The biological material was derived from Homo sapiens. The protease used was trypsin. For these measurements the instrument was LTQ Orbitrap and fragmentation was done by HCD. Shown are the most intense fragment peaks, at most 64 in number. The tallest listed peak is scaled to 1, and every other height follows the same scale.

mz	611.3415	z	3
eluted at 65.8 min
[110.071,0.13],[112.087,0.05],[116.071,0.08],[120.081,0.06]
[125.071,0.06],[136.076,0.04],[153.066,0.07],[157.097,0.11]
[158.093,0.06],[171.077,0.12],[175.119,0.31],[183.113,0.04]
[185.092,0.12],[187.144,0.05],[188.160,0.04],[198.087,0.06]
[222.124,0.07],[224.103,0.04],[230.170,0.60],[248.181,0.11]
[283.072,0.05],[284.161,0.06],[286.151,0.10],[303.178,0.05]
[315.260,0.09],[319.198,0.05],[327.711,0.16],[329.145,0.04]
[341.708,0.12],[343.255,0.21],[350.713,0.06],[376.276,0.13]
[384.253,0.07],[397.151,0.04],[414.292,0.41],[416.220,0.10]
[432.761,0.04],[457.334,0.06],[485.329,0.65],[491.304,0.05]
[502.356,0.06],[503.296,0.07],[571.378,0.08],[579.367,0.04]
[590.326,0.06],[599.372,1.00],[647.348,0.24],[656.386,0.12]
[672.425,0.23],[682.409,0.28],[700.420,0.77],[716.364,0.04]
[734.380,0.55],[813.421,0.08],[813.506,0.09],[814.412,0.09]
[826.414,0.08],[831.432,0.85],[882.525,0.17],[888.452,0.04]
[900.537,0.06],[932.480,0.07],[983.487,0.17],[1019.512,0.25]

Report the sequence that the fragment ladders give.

Converting the precursor at m/z 611.3415 (3+) to neutral mass gives 1831.003 Da.

The y ions, taken from the C-terminus, build up from water plus a proton (19.018):
y1 175.119: +156.101 = R
y2 303.178: +128.059 = Q
y4 503.296: +200.118 = perhaps L/I + S, or T + V (order unknown)
y5 590.326: +87.030 = S
y6 647.348: +57.022 = G
y7 734.380: +87.032 = S
y8 831.432: +97.052 = P
y9 932.480: +101.048 = T
y10 1019.512: +87.032 = S
Subtract the last y ion from the whole peptide (MH+): 812.50 = an unread stretch

The b series is read from the N-terminus and starts from a proton (1.007):
b1 343.255: +342.248 = L/I with the terminal +229.16
b2 414.292: +71.037 = A
b3 485.329: +71.037 = A
b4 599.372: +114.043 = N
b5 700.420: +101.048 = T
b6 813.506: +113.086 = L/I
b7 900.537: +87.031 = S

Partial sequence: [TMT6plex]-LAANTLSTPSGS[gap 200.118]QR. Each L may be isoleucine.

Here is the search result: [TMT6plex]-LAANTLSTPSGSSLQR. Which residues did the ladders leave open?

Gap 200.118 -> SL (200.116)
Whole peptide: calculated 1831.000 Da, measured 1831.003.

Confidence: secure, 99%
Assignments: 112.087 is R-NH3 immonium; 157.097 is int(PS-CO); 158.093 is y1-NH3; 175.119 is y1; 185.092 is int(PS); 230.170 is intact tag; 286.151 is y2-NH3; 303.178 is y2; 315.260 is a1; 329.145 is int(PSGS); 343.255 is b1; 414.292 is b2; 416.220 is y8++; 457.334 is a3; 485.329 is b3; 503.296 is y4; 571.378 is a4; 590.326 is y5; 599.372 is b4; 647.348 is y6; 672.425 is a5; 682.409 is b5-H2O; 700.420 is b5; 716.364 is y7-H2O; 734.380 is y7; 813.421 is y8-H2O; 813.506 is b6; 814.412 is y8-NH3; 831.432 is y8; 882.525 is b7-H2O; 900.537 is b7; 932.480 is y9; 1019.512 is y10